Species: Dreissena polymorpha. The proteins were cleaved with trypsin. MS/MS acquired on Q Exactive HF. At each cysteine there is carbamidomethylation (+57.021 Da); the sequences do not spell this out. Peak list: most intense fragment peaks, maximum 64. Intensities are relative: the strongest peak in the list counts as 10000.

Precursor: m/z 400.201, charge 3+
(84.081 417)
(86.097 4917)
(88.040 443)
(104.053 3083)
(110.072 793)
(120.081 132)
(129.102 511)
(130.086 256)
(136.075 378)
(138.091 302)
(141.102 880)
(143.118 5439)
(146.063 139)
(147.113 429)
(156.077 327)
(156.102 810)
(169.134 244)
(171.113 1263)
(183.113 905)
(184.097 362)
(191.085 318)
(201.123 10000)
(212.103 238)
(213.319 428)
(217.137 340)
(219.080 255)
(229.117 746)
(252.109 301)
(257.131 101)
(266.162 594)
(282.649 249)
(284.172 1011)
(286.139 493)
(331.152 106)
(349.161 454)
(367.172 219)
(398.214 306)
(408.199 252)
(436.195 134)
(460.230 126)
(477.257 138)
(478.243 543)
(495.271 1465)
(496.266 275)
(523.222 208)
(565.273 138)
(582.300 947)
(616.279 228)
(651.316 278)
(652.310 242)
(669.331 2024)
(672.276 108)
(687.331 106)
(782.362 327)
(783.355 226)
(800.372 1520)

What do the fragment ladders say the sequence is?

The precursor sits at m/z 400.201 with charge 3+, so the neutral mass is 1197.581 Da.

In the y series, reading runs from the C-terminus and begins at water plus a proton (19.018):
y1 147.113: +128.095 = K
y2 284.172: +137.059 = H
y3 398.214: +114.042 = N
y4 495.271: +97.057 = P
y5 582.300: +87.029 = S
y6 669.331: +87.031 = S
y7 800.372: +131.041 = M
From the end of the y ladder to the whole peptide (MH+): 398.22 = an unresolved gap

b ladder, starting at 1.007 for a proton, read from the N-terminus:
b2 229.117: +228.110 = a gap (could be D + L/I, or E + V, or M + P, in either order)
b3 286.139: +57.022 = G

Joining the ladders at b 286.139 and y 800.372: 113.08 = L/I

These singly charged ions give only part of the sequence: <228.110>GLMSSPNHK. Leu and Ile weigh the same, so both are written L.

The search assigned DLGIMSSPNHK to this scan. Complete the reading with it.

DL accounts for the 228.110 gap (calc. 228.111).
Total: 1197.581 Da calculated, 1197.581 Da from the precursor.

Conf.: confident
Peak annotations: 84.08 -> imm. K-NH3 | 86.10 -> imm. L/I | 88.04 -> a1+ | 104.05 -> imm. M | 110.07 -> imm. H | 129.10 -> y1-H2O+ | 130.09 -> y1-NH3+ | 143.12 -> internal-LG-CO | 147.11 -> y1+ | 171.11 -> internal-LG | 191.09 -> internal-MS-CO | 201.12 -> a2+ | 212.10 -> internal-PN | 219.08 -> internal-MS | 229.12 -> b2+ | 252.11 -> internal-NH | 266.16 -> y2-H2O+ | 282.65 -> y5-H2O++ | 284.17 -> y2+ | 286.14 -> b3+ | 349.16 -> internal-PNH | 398.21 -> y3+ | 436.20 -> internal-SPNH | 477.26 -> y4-H2O+ | 478.24 -> y4-NH3+ | 495.27 -> y4+ | 565.27 -> y5-NH3+ | 582.30 -> y5+ | 651.32 -> y6-H2O+ | 652.31 -> y6-NH3+ | 669.33 -> y6+ | 782.36 -> y7-H2O+ | 800.37 -> y7+